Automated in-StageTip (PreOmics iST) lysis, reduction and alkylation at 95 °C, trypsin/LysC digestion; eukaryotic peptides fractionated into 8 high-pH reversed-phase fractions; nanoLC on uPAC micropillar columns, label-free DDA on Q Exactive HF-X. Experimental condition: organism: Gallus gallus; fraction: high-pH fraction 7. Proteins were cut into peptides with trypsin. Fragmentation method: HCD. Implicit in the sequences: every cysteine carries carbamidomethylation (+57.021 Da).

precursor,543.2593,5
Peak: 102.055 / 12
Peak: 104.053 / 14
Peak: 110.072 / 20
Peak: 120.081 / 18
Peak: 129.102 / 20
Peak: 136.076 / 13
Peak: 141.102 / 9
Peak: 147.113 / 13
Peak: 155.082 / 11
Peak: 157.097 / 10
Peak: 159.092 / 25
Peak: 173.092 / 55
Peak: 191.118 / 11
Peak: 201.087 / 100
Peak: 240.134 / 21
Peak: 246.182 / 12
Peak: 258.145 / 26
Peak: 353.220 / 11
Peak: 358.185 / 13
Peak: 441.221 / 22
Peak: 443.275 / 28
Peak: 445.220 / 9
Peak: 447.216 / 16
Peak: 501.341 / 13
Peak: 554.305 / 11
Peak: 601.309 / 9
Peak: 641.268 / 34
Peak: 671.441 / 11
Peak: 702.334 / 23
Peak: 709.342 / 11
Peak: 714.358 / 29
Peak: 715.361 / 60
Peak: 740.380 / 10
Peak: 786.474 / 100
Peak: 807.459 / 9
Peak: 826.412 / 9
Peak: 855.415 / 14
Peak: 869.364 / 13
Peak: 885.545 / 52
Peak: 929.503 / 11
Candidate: ATHHVYPSPTSMDDDEWLRPVMK (60%)
Fragment assignments:
b2: 173.092
Imm-W: 159.092
y11++: 702.334
Imm-H: 110.072
y1-H2O: 129.102
Imm-M: 104.053
y1: 147.113
Imm-Y: 136.076
Imm-E: 102.055
b6: 709.342
b2-H2O: 155.082